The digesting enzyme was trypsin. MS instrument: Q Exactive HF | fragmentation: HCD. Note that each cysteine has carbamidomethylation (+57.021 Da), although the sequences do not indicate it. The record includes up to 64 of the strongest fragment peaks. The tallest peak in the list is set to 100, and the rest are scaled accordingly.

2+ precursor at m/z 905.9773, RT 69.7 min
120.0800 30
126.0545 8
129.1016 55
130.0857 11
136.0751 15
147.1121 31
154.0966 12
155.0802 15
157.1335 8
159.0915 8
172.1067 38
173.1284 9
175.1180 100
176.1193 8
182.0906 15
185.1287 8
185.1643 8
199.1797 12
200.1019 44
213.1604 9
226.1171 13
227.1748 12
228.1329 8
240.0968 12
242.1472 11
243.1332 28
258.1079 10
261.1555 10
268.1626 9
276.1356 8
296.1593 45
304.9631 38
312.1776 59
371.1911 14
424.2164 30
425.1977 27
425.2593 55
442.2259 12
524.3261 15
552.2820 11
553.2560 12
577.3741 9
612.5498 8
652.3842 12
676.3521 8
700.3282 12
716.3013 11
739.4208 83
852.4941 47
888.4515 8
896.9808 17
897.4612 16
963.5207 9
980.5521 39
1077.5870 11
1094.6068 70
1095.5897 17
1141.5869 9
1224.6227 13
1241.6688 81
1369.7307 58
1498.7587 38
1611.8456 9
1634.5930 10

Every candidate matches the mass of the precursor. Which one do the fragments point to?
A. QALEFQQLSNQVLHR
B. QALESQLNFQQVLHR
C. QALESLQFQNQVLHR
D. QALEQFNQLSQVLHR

D
How many b and y ions match? 11 for A, 10 for B, 10 for C and 15 for D.

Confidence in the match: 99%
Peak identities: 120.0800 = Imm-F; 157.1335 = int AL-CO; 172.1067 = a2; 175.1180 = y1; 176.1193 = y1 iso1; 182.0906 = b2-H2O; 185.1287 = int AL; 185.1643 = int VL-CO; 200.1019 = b2; 213.1604 = int VL; 228.1329 = int QV; 240.0968 = int EQ-H2O; 242.1472 = int QL; 243.1332 = int LE; 258.1079 = int EQ; 296.1593 = b3-NH3; 312.1776 = y2; 371.1911 = int LEQ; 424.2164 = b4-H2O; 425.1977 = b4-NH3; 425.2593 = y3; 442.2259 = b4; 524.3261 = y4; 552.2820 = b5-H2O; 553.2560 = b5-NH3; 652.3842 = y5; 676.3521 = y11-H2O++; 700.3282 = b6-NH3; 739.4208 = y6; 852.4941 = y7; 896.9808 = precursor-H2O++; 897.4612 = precursor-NH3++; 963.5207 = y8-NH3; 980.5521 = y8; 1077.5870 = y9-NH3; 1094.6068 = y9; 1224.6227 = y10-NH3; 1241.6688 = y10; 1369.7307 = y11; 1498.7587 = y12; 1611.8456 = y13